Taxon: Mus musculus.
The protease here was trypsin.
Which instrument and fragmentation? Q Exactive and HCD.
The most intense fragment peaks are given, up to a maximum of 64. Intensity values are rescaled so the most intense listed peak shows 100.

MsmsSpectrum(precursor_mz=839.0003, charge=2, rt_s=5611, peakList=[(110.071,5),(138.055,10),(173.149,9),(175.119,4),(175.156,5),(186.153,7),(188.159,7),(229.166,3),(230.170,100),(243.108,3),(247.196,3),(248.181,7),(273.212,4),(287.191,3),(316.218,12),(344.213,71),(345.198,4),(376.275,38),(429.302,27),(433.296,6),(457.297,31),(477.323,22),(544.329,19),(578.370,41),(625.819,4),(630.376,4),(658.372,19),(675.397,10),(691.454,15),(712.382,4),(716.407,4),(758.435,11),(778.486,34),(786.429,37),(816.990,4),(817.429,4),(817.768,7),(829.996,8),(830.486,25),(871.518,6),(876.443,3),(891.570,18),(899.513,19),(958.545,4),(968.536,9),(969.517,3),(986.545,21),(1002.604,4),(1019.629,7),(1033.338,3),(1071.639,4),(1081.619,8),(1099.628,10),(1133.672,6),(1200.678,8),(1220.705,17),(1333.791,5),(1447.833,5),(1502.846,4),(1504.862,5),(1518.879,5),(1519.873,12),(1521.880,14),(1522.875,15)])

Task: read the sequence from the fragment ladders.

Precursor (2+) at m/z 839.0003: neutral mass 1675.986 Da.

Series: y; read from: C-terminus; start: water plus a proton (19.018):
y1 376.275: +357.257 = K(+229.16)
y2 477.323: +101.048 = T
y3 578.370: +101.047 = T
y4 691.454: +113.084 = L/I
y5 778.486: +87.032 = S
y6 891.570: +113.084 = L/I
y7 1019.629: +128.059 = Q
y8 1133.672: +114.043 = N
y9 1220.705: +87.033 = S
y10 1333.791: +113.086 = L/I
Delta (MH+ - last y): 343.20 = N with the terminal +229.16

b-ion series, N-terminus onward, starting at 1.007 (a proton):
b1 344.213: +343.206 = N with the terminal +229.16
b2 457.297: +113.084 = L/I
b3 544.329: +87.032 = S
b4 658.372: +114.043 = N
b5 786.429: +128.057 = Q
b6 899.513: +113.084 = L/I
b7 986.545: +87.032 = S
b8 1099.628: +113.083 = L/I
b9 1200.678: +101.050 = T
Remainder from the last b ion to MH+ minus water: 458.30 = maybe K(+229.16) + T; order not shown

It matches [+229.1629]-NISNQLSITTK[+229.1629], which is 1675.987 Da by calculation. These steps cannot tell L from I.

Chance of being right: 0.99
Interpreted peaks: 230.170: intact tag, 243.108: int NQ, 316.218: a1+, 344.213: b1+, 376.275: y1+, 429.302: a2+, 457.297: b2+, 477.323: y2+, 544.329: b3+, 578.370: y3+, 630.376: a4+, 658.372: b4+, 691.454: y4+, 758.435: a5+, 778.486: y5+, 786.429: b5+, 829.996: precursor-H2O++, 830.486: precursor-NH3++, 871.518: a6+, 891.570: y6+, 899.513: b6+, 958.545: a7+, 968.536: b7-H2O+, 969.517: b7-NH3+, 986.545: b7+, 1002.604: y7-NH3+, 1019.629: y7+, 1071.639: a8+, 1081.619: b8-H2O+, 1099.628: b8+, 1133.672: y8+, 1200.678: b9+, 1220.705: y9+, 1333.791: y10+